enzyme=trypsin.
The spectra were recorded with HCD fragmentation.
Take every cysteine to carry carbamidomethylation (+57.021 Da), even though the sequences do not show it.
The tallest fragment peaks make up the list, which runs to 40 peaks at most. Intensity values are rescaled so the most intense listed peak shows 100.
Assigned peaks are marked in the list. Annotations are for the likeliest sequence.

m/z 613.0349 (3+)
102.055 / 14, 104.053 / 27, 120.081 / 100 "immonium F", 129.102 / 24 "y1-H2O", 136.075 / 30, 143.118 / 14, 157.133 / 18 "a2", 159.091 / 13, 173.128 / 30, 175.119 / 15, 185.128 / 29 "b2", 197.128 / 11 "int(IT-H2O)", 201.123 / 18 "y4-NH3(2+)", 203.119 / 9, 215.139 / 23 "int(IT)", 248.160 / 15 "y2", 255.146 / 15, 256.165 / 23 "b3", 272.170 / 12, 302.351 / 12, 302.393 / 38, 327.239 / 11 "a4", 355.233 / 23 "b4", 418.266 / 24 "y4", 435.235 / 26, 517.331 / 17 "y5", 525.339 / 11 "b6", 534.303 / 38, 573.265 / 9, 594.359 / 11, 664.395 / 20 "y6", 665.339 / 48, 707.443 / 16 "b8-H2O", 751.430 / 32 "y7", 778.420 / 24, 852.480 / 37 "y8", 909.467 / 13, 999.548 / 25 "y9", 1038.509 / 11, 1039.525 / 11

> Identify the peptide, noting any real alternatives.
LAAVLGISIFTSFVGITK
Confidence: 99%

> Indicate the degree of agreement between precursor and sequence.
Error +3.7 ppm vs. calculated m/z 613.0326.

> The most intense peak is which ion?
m/z 120.081 is labelled immonium F, which refers to the immonium ion of phenylalanine.